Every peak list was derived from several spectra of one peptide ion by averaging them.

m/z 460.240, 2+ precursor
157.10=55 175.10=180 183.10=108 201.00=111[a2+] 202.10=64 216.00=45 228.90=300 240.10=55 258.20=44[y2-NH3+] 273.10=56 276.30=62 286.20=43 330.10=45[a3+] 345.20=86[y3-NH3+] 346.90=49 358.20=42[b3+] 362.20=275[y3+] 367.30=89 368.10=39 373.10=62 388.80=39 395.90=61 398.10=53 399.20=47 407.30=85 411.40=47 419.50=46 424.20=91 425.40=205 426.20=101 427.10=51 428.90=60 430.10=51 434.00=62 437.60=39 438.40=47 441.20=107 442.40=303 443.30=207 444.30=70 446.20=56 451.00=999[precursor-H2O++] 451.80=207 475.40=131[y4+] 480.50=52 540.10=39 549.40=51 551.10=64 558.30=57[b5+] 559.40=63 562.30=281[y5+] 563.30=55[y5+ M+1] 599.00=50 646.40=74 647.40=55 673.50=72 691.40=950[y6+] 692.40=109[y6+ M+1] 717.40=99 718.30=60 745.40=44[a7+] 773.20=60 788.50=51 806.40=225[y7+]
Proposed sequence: LDESLSQK
Estimated probability: 99%
Formula: C38H66N10O16; Monoisotopic mass: 918.4658 Da; Share of listed intensity explained: 46%; Backbone bonds with an ion: 5 of 7; Protein: Lysine-specific histone demethylase 1 (lsd1, Q9Y802); Location: 251-258; Organism: Schizosaccharomyces pombe; Residues the ladder does not order: S6-K8

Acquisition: Sample origin: Schizosaccharomyces pombe. The peptide ions were fragmented by CID. Low-resolution MS/MS; allow 0.5 m/z on fragment masses.